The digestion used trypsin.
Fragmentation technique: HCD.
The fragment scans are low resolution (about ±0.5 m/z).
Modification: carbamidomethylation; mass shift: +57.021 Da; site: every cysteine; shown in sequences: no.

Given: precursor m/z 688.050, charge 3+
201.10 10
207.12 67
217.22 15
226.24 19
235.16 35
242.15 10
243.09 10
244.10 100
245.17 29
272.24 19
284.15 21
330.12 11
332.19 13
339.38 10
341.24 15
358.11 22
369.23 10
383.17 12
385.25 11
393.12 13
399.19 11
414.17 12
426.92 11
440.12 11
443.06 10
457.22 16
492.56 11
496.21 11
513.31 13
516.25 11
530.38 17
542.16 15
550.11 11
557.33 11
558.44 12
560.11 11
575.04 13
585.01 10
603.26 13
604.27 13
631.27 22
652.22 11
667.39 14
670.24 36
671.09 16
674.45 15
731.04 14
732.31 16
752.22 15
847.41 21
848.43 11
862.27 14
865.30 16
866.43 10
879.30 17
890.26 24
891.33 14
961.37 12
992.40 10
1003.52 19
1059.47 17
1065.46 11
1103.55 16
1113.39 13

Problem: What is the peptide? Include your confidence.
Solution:
1. SFASPLPFIVISELM(ox)GIPK (0.99)

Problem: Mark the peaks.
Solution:
ion	m/z
a2	207.12
b2	235.16
y2	244.10
b4	393.12
y4	414.17
b10++	530.38
b6	603.26
y6	674.45
b8	847.41
b8 iso1	848.43
y16++	879.30
y8	890.26
y8 iso1	891.33
y9	1003.52
b10	1059.47

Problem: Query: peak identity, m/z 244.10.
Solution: The peak at m/z 244.10 belongs to y2, i.e. the last 2 residues (PK), charge 1+.

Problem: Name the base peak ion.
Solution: The peak at m/z 244.10 comes from y2, that is, the last 2 residues (PK), charge 1+.

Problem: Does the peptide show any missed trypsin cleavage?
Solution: Missed sites: 0.

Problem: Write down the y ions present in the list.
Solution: y2, y4, y6, y8, y9 and y16.